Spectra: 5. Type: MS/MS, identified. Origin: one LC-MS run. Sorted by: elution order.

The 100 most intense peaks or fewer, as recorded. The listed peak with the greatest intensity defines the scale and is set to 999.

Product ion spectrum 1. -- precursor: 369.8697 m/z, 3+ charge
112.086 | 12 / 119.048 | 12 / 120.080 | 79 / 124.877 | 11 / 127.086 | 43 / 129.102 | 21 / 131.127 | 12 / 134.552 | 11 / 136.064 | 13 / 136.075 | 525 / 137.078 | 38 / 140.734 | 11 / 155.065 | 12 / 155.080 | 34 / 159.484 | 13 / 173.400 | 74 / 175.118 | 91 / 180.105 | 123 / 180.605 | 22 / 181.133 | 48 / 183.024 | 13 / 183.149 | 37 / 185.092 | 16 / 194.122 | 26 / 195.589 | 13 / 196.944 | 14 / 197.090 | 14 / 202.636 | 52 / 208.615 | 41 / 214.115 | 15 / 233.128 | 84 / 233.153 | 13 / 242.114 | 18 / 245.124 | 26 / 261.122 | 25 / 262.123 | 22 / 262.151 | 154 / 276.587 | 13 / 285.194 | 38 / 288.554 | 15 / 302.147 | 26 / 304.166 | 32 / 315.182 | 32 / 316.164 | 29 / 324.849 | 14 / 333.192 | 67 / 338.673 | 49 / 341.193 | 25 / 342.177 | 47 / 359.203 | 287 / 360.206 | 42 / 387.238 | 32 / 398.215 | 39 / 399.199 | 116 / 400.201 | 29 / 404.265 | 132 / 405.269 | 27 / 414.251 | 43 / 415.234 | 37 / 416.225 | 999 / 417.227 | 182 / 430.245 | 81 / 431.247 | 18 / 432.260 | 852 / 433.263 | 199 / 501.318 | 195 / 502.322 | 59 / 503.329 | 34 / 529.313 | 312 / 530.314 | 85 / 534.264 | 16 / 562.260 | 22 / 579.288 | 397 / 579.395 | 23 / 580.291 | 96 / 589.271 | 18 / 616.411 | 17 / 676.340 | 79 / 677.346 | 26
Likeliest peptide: KGFVPYGPSR [confident, 99%]
Protein: Gluconate 5-dehydrogenase (gno, A0A0D8FTQ0); Position in protein: 151-160; Neutral mass: 1106.587 Da; Residues the ladder does not order: K1-F3
Marked peaks:
* 112.086 = imm R-NH3
* 120.080 = imm F
* 127.086 = int(GP-CO)
* 136.075 = imm Y
* 137.078 = imm Y M+1
* 155.080 = int(GP)
* 175.118 = y1
* 180.105 = y3++
* 180.605 = y3++ M+1
* 185.092 = int(PS)
* 208.615 = y4++
* 233.128 = int(PY-CO)
* 242.114 = int(GPS)
* 245.124 = y2-NH3
* 261.122 = int(PY)
* 262.151 = y2
* 304.166 = int(GFV)
* 315.182 = b3-H2O
* 316.164 = b3-NH3
* 333.192 = b3
* 338.673 = y6++
* 341.193 = y3-H2O
* 342.177 = y3-NH3
* 359.203 = y3
* 360.206 = y3 M+1
* 398.215 = y4-H2O
* 399.199 = y4-NH3
* 400.201 = y4-NH3 M+1
* 404.265 = a4
* 405.269 = a4 M+1
* 414.251 = b4-H2O
* 415.234 = b4-NH3
* 416.225 = y4
* 417.227 = y4 M+1
* 432.260 = b4
* 433.263 = b4 M+1
* 501.318 = a5
* 502.322 = a5 M+1
* 503.329 = a5 M+2
* 529.313 = b5
* 530.314 = b5 M+1
* 562.260 = y5-NH3
* 579.288 = y5
* 580.291 = y5 M+1
* 676.340 = y6
* 677.346 = y6 M+1

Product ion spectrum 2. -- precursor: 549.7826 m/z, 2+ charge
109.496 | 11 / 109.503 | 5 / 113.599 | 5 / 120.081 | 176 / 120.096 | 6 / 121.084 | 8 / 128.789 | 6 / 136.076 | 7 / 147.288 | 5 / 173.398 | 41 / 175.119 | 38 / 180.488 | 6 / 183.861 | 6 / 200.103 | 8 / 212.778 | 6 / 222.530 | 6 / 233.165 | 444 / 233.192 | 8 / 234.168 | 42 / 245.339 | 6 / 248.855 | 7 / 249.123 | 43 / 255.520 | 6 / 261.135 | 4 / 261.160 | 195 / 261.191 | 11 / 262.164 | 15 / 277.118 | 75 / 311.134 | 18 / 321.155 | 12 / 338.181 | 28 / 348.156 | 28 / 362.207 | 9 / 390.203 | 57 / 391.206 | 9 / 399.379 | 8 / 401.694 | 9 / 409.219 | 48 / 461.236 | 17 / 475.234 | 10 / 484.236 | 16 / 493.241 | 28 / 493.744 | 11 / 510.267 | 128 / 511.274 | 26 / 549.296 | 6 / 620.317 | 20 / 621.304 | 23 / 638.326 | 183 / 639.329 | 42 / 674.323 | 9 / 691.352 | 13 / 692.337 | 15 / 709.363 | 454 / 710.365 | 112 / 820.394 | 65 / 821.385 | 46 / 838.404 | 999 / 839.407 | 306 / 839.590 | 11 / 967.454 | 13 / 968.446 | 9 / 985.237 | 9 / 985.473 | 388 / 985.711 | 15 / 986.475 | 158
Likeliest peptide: IFEAQTAYR [confident, 99%]
Protein: GTPase Der (der, A0A0D8FRW3); Position in protein: 368-376; Neutral mass: 1097.551 Da; Residues the ladder does not order: none
Marked peaks:
* 120.081 = imm F
* 121.084 = imm F M+1
* 136.076 = imm Y
* 175.119 = y1
* 200.103 = int(AQ)
* 233.165 = a2
* 234.168 = a2 M+1
* 249.123 = int(FE-CO)
* 261.160 = b2
* 262.164 = b2 M+1
* 277.118 = int(FE)
* 321.155 = y2-NH3
* 338.181 = y2
* 348.156 = int(FEA)
* 362.207 = a3
* 390.203 = b3
* 391.206 = y3-H2O
* 409.219 = y3
* 461.236 = b4
* 484.236 = y8-H2O++
* 493.241 = y8++
* 493.744 = y8++ M+1
* 510.267 = y4
* 511.274 = y4 M+1
* 620.317 = y5-H2O
* 621.304 = y5-NH3
* 638.326 = y5
* 639.329 = y5 M+1
* 691.352 = y6-H2O
* 692.337 = y6-NH3
* 709.363 = y6
* 710.365 = y6 M+1
* 820.394 = y7-H2O
* 821.385 = y7-NH3
* 838.404 = y7
* 839.407 = y7 M+1
* 967.454 = y8-H2O
* 985.473 = y8
* 986.475 = y8 M+1

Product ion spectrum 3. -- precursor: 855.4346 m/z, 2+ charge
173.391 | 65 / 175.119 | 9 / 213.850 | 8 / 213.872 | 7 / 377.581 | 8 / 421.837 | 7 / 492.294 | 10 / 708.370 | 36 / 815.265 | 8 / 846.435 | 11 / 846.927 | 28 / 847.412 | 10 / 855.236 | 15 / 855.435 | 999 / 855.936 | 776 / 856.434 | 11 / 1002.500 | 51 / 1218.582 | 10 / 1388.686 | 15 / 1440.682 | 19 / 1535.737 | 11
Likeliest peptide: LRDQQVFDSEAVFR [fairly confident, 90%]
Protein: Riboflavin biosynthesis protein (ribF, A0A0D8FWS2); Position in protein: 291-304; Neutral mass: 1708.855 Da; Residues the ladder does not order: L1-R2, D3-D8, S9-E10, A11-V12
Marked peaks:
* 175.119 = y1
* 492.294 = y4
* 708.370 = y6
* 846.435 = parent-H2O++
* 846.927 = parent-NH3++
* 855.435 = parent++
* 855.936 = parent++ M+1
* 856.434 = parent++ M+2
* 1002.500 = b8
* 1218.582 = b10
* 1388.686 = b12
* 1440.682 = y12
* 1535.737 = b13

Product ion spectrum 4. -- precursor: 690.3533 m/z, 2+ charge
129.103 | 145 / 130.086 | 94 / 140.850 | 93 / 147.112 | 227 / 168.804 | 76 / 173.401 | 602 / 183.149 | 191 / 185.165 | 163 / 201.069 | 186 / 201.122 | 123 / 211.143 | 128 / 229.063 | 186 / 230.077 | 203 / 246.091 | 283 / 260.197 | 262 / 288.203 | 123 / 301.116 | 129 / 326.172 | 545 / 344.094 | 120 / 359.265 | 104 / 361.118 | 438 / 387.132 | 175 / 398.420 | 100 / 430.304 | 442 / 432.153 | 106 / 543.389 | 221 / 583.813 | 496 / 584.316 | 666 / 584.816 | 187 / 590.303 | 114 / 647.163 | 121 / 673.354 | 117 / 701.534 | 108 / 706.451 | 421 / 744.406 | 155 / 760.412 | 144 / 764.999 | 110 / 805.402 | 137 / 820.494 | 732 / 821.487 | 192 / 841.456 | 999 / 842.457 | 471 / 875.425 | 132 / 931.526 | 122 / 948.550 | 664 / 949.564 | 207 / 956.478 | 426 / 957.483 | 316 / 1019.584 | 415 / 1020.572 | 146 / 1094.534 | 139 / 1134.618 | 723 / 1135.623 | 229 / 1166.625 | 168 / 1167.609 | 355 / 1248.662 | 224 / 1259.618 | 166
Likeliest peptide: MNDAQNYIAVIK [confident, 99%]
Protein: Cell division protein FtsZ (ftsZ, A0A0D8FTN2); Position in protein: 1-12; Neutral mass: 1378.692 Da; Residues the ladder does not order: none
Marked peaks:
* 129.103 = y1-H2O
* 130.086 = y1-NH3
* 147.112 = y1
* 229.063 = b2-NH3
* 230.077 = int(ND)
* 246.091 = b2
* 260.197 = y2
* 301.116 = int(NDA)
* 344.094 = b3-NH3
* 359.265 = y3
* 361.118 = b3
* 430.304 = y4
* 432.153 = b4
* 543.389 = y5
* 706.451 = y6
* 820.494 = y7
* 931.526 = y8-NH3
* 948.550 = y8
* 1019.584 = y9
* 1134.618 = y10
* 1135.623 = y10 M+1
* 1248.662 = y11

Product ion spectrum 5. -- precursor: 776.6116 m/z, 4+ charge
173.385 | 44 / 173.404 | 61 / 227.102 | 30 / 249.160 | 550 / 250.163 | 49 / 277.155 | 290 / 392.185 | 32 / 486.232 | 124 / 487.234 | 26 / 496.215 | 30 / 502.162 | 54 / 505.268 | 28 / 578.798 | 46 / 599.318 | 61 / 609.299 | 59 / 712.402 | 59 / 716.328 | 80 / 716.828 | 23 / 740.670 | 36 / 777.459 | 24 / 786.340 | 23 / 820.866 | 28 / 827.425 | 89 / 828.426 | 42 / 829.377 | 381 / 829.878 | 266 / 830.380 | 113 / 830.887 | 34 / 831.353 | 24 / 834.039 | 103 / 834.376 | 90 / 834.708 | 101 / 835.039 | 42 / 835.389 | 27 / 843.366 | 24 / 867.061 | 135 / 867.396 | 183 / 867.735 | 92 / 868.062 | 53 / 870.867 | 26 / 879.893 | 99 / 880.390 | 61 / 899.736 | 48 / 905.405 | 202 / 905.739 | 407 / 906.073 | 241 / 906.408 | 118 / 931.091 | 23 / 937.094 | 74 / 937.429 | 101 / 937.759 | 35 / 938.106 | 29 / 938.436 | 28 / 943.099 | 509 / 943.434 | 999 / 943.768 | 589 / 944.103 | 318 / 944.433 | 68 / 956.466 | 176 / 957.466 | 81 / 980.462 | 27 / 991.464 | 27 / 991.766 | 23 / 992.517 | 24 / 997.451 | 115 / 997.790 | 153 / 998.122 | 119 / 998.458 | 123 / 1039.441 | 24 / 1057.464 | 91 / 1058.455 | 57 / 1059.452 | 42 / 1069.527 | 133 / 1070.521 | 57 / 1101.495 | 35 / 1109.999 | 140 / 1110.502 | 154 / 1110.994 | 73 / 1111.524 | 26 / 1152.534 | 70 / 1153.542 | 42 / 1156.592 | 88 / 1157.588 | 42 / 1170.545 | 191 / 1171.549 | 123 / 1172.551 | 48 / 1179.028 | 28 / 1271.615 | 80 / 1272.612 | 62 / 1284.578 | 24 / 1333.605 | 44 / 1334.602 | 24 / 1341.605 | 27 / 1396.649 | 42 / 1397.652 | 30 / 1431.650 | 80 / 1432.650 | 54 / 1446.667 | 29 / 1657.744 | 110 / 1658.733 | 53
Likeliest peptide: LYLDVGSHPEYATPEC(cam)DSLEDLISHDK [confident, 99%]
Protein: Pup--protein ligase (pafA, A0A0D8FXC5); Position in protein: 60-86; Neutral mass: 3102.417 Da; Residues the ladder does not order: G6-H8, P9-A12, P14-E15, S18-L19, S24-K27
Marked peaks:
* 227.102 = int(PE)
* 249.160 = a2
* 250.163 = a2 M+1
* 277.155 = b2
* 392.185 = int(YLD)
* 486.232 = y4
* 487.234 = y4 M+1
* 502.162 = int(PEC(cam)D)
* 505.268 = b4
* 578.798 = y10++
* 599.318 = y5
* 712.402 = y6
* 716.328 = y12++
* 716.828 = y12++ M+1
* 820.866 = y14-NH3++
* 827.425 = y7
* 828.426 = y7 M+1
* 829.377 = y14++
* 829.878 = y14++ M+1
* 830.380 = y14++ M+2
* 830.887 = y14++ M+3
* 834.039 = y22+++
* 834.376 = y22+++ M+1
* 834.708 = y22+++ M+2
* 835.039 = y22+++ M+3
* 867.061 = y23+++
* 867.396 = y23+++ M+1
* 867.735 = y23+++ M+2
* 868.062 = y23+++ M+3
* 879.893 = y15++
* 880.390 = y15++ M+1
* 905.405 = y24+++
* 905.739 = y24+++ M+1
* 906.073 = y24+++ M+2
* 906.408 = y24+++ M+3
* 943.099 = y25+++
* 943.434 = y25+++ M+1
* 943.768 = y25+++ M+2
* 944.103 = y25+++ M+3
* 956.466 = y8
* 957.466 = y8 M+1
* 997.451 = y26+++
* 997.790 = y26+++ M+1
* 998.122 = y26+++ M+2
* 998.458 = y26+++ M+3
* 1101.495 = y19-NH3++
* 1109.999 = y19++
* 1110.502 = y19++ M+1
* 1110.994 = y19++ M+2
* 1156.592 = y10
* 1157.588 = y10 M+1
* 1271.615 = y11
* 1272.612 = y11 M+1
* 1431.650 = y12
* 1432.650 = y12 M+1
* 1657.744 = y14
* 1658.733 = y14 M+1

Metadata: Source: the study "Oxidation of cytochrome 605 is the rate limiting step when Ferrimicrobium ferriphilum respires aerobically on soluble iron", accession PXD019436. The specimen is from Ferrimicrobium acidiphilum DSM 19497. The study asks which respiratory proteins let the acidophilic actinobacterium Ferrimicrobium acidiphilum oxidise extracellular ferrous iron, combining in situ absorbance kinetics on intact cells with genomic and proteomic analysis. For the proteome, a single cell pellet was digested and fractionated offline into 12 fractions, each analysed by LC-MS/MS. Conditions of this sample: run type: fraction series; strain: DSM 19497; material: cells; fraction: basic reverse phase fraction 09. The digesting enzyme was trypsin. MS2 spectra: HCD, acquired on Orbitrap Fusion.